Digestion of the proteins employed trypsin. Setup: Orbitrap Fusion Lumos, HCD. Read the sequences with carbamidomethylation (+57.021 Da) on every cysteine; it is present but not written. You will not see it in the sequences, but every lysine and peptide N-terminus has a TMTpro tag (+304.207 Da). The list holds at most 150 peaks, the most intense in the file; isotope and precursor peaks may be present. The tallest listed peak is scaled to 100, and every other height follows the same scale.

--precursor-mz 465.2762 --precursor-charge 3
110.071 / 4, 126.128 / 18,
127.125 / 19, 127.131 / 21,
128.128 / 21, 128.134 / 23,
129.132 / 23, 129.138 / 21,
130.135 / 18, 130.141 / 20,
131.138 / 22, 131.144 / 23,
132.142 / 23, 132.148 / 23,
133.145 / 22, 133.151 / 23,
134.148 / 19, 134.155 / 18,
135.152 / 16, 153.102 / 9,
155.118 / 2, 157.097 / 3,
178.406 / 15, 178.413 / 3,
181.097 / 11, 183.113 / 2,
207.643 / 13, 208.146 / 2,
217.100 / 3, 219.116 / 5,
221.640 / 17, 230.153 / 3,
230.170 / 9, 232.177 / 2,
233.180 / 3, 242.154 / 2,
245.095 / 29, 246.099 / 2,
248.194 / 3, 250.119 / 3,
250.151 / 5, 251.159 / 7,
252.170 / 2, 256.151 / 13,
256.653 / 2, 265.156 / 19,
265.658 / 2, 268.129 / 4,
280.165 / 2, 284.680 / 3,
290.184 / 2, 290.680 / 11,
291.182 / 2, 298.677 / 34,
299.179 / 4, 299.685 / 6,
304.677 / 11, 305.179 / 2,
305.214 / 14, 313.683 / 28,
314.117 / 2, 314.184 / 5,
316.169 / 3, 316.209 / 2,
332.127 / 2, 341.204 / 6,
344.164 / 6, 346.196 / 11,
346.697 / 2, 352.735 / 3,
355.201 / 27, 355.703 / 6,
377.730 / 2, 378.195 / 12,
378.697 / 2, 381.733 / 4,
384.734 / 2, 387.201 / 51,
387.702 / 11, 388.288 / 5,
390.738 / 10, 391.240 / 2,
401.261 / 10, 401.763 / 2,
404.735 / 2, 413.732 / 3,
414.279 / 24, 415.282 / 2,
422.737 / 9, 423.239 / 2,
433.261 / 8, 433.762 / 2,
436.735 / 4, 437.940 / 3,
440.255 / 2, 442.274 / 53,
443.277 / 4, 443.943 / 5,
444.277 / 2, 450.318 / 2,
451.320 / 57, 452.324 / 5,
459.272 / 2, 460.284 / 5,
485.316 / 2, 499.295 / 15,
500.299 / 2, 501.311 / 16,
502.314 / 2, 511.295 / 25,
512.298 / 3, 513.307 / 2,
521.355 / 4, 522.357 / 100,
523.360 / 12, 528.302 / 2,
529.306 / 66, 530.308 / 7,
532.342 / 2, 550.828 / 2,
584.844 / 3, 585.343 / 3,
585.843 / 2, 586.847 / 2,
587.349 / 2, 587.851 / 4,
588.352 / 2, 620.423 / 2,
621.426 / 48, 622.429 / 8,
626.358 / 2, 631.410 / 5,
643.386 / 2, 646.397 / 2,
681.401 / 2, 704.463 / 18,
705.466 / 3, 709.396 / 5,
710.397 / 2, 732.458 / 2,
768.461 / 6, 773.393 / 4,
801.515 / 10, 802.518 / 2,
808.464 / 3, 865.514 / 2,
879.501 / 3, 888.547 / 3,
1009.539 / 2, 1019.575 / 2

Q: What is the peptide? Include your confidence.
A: HSPM[+15.9949]VAK (confident, 99%)

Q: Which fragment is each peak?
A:
mz,ion
522.357,y2
529.306,b2
451.320,y1
442.274,b1
387.201,b4²⁺
621.426,y3
245.095,int PM[+15.9949]
313.683,b3²⁺
511.295,b2-H2O
414.279,a1
132.142,reporter
128.134,reporter
132.148,reporter
131.144,reporter
133.151,reporter
129.132,reporter
133.145,reporter
131.138,reporter
128.128,reporter
129.138,reporter
127.131,reporter
130.141,reporter
265.156,b2²⁺
127.125,reporter
134.148,reporter
130.135,reporter
134.155,reporter
126.128,reporter
704.463,y4-CH4SO
221.640,b1²⁺
135.152,reporter
501.311,a2
305.214,cleaved tag
256.151,b2-H2O²⁺
523.360,y2+i
378.195,b4-H2O²⁺
304.677,b3-H2O²⁺
387.702,b4²⁺+i
401.261,y5-CH4SO²⁺
801.515,y5-CH4SO
433.261,y5²⁺
622.429,y3+i
530.308,b2+i
344.164,int PM[+15.9949]V
768.461,y4
709.396,b4-CH4SO
452.324,y1+i
314.184,b3²⁺+i
443.943,parent-CH4SO³⁺
436.735,b5²⁺
443.277,b1+i
110.071,Imm-H
773.393,b4
705.466,y4-CH4SO+i
512.298,b2-H2O+i
888.547,y6-CH4SO
352.735,y4-CH4SO²⁺
879.501,b6-CH4SO
808.464,b5-CH4SO
217.100,int PM[+15.9949]-CO
415.282,a1+i
378.697,b4-H2O²⁺+i
332.127,int SPM[+15.9949]
401.763,y5-CH4SO²⁺+i
459.272,parent-H2O³⁺
865.514,y5
502.314,a2+i
802.518,y5-CH4SO+i
305.179,b3-H2O²⁺+i
256.653,b2-H2O²⁺+i
444.277,parent-CH4SO³⁺+i
246.099,int PM[+15.9949]+i
433.762,y5²⁺+i
710.397,b4-CH4SO+i
314.117,int SPM[+15.9949]-H2O
384.734,y4²⁺
626.358,b3
265.658,b2²⁺+i

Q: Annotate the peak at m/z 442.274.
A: It is b1 at m/z 442.274: the first residue (H), charge 1+.